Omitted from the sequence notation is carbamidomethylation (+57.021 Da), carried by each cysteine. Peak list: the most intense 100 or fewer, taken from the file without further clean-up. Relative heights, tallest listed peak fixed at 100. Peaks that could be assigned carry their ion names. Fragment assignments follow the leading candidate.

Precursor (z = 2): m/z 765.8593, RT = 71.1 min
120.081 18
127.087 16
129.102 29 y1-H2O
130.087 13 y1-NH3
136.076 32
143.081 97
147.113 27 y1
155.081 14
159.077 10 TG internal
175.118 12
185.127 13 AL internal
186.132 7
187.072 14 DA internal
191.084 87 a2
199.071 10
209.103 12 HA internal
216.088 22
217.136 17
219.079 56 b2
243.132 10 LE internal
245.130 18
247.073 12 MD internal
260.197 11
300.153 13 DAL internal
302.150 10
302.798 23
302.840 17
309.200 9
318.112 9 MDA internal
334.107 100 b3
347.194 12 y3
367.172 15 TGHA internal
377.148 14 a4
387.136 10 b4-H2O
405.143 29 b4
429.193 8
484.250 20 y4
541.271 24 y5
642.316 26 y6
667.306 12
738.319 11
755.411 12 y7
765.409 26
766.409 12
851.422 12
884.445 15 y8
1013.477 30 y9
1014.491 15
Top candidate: SMDALEELTGHAEK (confidence 0.99)
Modifications: none
Monoisotopic mass: 1529.7032 Da
Intensity explained: 59%
Bond coverage: 11 of 13
Protein match: Serine--tRNA ligase (serS, B4EV93)
Protein's organism: Proteus mirabilis
Measured neutral mass: 1529.704 Da
Order taken from the database: S1-M2, A12-E13

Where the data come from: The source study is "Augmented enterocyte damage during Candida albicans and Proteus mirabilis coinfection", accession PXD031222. Species listed for the study: Candida albicans and Proteus mirabilis HI4320. The sample: strain: HI4320; medium: KBM cell culture medium; treatment: none (unconditioned medium); time: 5 h. Protease: trypsin. Data were collected on Q Exactive HF.